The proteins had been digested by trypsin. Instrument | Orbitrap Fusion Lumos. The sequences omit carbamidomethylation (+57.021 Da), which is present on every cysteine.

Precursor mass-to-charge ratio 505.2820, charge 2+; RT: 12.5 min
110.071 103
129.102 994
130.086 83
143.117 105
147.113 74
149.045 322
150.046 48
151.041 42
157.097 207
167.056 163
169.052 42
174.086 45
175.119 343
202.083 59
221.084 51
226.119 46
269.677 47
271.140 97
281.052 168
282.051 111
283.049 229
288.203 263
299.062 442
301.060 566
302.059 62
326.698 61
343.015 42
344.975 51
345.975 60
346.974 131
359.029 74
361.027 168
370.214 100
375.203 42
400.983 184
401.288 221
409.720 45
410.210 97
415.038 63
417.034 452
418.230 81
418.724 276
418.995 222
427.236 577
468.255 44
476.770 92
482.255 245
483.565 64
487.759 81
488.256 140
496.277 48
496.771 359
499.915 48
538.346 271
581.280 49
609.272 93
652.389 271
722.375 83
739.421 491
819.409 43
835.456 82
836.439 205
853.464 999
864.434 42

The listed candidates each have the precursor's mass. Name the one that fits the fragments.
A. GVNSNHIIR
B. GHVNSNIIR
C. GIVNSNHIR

Best fit: A

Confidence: near certain
Peak assignments: 175.119 is y1; 288.203 is y2; 401.288 is y3; 538.346 is y4; 269.677 is y4++; 652.389 is y5; 326.698 is y5++; 739.421 is y6; 370.214 is y6++; 853.464 is y7; 427.236 is y7++; 476.770 is y8++; 157.097 is b2; 271.140 is b3; 609.272 is b6; 418.230 is b8++; 836.439 is y7-NH3; 418.724 is y7-NH3++; 468.255 is y8-NH3++; 129.102 is a2; 581.280 is a6; 496.277 is prec-H2O++; 496.771 is prec-NH3++; 174.086 is internal NS-CO; 202.083 is internal NS; 110.071 is immonium H